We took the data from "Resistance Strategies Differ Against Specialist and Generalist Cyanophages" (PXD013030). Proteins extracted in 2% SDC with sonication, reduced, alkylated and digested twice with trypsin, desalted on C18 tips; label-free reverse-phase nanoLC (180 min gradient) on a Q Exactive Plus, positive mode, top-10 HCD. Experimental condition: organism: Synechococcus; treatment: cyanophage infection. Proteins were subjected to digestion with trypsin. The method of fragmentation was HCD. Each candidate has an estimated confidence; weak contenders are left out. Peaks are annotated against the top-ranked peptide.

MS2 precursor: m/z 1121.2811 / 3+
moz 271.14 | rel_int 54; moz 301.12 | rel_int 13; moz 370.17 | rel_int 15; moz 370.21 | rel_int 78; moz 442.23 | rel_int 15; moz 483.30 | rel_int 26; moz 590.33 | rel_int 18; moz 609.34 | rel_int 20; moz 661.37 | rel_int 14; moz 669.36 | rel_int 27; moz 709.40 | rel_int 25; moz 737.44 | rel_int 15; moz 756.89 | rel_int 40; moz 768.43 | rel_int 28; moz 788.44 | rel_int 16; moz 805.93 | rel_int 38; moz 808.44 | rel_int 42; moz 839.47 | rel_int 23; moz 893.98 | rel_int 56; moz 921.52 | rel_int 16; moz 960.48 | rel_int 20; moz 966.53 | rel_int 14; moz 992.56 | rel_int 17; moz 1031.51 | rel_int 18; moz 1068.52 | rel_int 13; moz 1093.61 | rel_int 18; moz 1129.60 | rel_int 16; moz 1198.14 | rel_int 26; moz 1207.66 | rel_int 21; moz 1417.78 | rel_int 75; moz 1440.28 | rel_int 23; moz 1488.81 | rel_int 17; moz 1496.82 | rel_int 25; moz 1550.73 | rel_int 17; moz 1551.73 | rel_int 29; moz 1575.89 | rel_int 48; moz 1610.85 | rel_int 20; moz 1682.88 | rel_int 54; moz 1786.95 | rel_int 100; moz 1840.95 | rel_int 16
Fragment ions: 590.33 is y6, 661.37 is y7, 808.44 is y8, 921.52 is y9, 992.56 is y10, 1207.66 is y12, 1417.78 is y14, 709.40 is y14²⁺, 1488.81 is y15, 1786.95 is y18, 893.98 is y18²⁺, 1198.14 is y24²⁺, 1440.28 is y29²⁺, 1496.82 is y30²⁺, 271.14 is b2, 370.21 is b3, 483.30 is b4, 669.36 is b6, 768.43 is b7, 839.47 is b8, 1575.89 is b15, 788.44 is b15²⁺, 370.17 is internal PSNA, 609.34 is internal PGVQQV
Match: [Carbamidomethyl]-VNVIGEVAKPGVQQVPSNAPLSQAIFASGGITR (75%)